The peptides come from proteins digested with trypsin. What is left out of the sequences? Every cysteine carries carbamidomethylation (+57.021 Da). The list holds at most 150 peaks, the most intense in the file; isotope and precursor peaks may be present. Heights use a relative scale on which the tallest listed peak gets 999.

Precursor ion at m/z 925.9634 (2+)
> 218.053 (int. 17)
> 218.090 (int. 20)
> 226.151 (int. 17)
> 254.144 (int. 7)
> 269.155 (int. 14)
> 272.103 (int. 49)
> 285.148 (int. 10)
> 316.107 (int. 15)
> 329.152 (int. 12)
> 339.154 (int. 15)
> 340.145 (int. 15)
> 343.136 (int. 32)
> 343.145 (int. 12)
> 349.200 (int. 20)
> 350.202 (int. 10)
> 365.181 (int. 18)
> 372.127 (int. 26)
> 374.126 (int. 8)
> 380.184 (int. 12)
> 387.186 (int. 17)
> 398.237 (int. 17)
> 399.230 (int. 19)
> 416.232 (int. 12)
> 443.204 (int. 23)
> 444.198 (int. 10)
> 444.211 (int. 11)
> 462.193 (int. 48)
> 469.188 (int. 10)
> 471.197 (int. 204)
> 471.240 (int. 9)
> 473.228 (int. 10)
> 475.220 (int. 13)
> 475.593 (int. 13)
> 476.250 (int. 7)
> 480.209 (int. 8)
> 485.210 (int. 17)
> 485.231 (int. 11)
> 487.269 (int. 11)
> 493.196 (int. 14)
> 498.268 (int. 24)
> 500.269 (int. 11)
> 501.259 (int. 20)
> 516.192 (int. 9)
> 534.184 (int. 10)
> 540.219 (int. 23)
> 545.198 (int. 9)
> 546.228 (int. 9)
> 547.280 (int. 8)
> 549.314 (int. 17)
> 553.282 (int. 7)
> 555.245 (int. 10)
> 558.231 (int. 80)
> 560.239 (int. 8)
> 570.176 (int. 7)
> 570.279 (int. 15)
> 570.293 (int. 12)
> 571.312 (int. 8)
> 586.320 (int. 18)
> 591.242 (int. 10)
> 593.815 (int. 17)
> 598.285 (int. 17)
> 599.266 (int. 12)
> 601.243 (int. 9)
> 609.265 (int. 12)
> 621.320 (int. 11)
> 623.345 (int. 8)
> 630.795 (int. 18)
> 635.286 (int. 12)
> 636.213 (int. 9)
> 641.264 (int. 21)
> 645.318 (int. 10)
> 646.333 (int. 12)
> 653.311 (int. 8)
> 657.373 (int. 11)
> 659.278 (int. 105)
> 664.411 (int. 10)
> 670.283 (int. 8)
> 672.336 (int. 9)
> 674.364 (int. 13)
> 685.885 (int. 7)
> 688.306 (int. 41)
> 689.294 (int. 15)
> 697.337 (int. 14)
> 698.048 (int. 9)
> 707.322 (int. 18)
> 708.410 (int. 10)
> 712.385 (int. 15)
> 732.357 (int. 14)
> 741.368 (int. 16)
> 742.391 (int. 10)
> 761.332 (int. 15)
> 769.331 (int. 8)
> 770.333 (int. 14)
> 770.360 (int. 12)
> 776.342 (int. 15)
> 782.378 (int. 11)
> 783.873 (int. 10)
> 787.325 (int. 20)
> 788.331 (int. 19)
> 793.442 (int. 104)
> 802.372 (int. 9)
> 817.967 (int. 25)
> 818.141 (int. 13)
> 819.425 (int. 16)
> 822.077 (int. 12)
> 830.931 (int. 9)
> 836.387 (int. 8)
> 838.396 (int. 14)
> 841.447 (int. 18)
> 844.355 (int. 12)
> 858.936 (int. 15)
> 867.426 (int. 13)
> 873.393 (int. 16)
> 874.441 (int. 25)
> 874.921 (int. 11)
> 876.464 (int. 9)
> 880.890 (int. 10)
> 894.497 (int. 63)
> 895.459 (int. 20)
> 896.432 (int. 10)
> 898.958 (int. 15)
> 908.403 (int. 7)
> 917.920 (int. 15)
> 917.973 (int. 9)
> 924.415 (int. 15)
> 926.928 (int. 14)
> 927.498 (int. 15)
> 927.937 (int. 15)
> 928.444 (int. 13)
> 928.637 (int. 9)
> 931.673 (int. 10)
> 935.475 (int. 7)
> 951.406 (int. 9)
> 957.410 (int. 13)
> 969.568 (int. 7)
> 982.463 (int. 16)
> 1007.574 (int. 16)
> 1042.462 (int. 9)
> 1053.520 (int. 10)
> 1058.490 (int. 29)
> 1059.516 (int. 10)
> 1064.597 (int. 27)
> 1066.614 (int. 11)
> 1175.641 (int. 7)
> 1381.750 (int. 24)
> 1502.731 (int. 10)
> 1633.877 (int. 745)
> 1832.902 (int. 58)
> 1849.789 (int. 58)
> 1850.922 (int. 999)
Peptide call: GCPGVSTQGLTPFTVTTK - confident
PTMs: only the fixed ones
Molecular formula: C80H131N21O27S
Precursor error: -6.6 ppm
Bond coverage: 11 of 17
Termini: one end was not made by the enzyme
Residues whose order the peaks leave open: G1-C2, P3-G4, P12-F13, T14-V15, T16-K18
Peak identities: [(349.200, "y3"), (350.202, "y3 M+1"), (372.127, "b4"), (443.204, "a5"), (444.211, "a5 M+1"), (471.197, "b5"), (540.219, "b6-H2O"), (549.314, "y5"), (558.231, "b6"), (641.264, "b7-H2O"), (659.278, "b7"), (769.331, "b8-H2O"), (787.325, "b8"), (788.331, "b8 M+1"), (793.442, "y7"), (844.355, "b9"), (876.464, "y8-H2O"), (894.497, "y8"), (1007.574, "y9"), (1058.490, "b11"), (1064.597, "y10"), (1175.641, "y11-NH3"), (1502.731, "b15"), (1633.877, "y16"), (1850.922, "precursor")]